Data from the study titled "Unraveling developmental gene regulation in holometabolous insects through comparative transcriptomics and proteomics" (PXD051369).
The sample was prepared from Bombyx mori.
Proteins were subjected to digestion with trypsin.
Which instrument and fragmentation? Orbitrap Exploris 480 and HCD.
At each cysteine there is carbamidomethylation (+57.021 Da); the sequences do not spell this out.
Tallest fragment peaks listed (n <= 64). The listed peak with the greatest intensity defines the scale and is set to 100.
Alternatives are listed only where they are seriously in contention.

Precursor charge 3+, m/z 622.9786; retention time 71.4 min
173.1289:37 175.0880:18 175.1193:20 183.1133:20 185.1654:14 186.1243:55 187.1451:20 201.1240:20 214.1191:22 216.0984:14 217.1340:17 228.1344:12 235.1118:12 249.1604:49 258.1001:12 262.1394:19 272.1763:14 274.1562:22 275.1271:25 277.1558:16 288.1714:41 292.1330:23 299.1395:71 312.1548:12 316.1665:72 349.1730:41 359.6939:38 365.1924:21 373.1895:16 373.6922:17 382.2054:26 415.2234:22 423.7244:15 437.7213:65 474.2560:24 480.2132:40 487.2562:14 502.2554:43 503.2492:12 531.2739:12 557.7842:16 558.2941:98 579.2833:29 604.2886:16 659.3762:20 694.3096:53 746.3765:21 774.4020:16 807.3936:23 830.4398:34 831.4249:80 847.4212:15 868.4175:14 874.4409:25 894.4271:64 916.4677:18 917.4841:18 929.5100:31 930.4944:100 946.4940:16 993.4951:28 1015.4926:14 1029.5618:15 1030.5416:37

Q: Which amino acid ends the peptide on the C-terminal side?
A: K, that is, lysine.

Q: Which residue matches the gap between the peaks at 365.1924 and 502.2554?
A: Measured gap 137.0630 versus residue mass 137.0589: a match to histidine (H).

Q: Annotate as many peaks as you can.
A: 175.0880 -> y3^2 | 228.1344 -> b2 | 262.1394 -> y2 | 349.1730 -> y3 | 365.1924 -> b3 | 373.1895 -> int(PFQ) | 373.6922 -> b6^2 | 415.2234 -> int(VSID) | 437.7213 -> b7^2 | 474.2560 -> a4 | 480.2132 -> y4 | 487.2562 -> b8^2 | 502.2554 -> b4 | 579.2833 -> y5 | 694.3096 -> y6 | 746.3765 -> b6 | 807.3936 -> y7 | 868.4175 -> y15-H2O^2 | 874.4409 -> b7 | 894.4271 -> y8 | 993.4951 -> y9

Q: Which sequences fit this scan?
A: LNHHPFQVSIDVMSDK
ID confidence: secure

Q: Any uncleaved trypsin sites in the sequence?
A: Missed sites: 0.

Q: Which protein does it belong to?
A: Sex-specific storage-protein 1 (SP1, P09179), residues 508 to 523; it is shared, with other genes numbering 1.

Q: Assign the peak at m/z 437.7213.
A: Identity of m/z 437.7213: b7^2 - the first 7 residues (LNHHPFQ), charge 2+.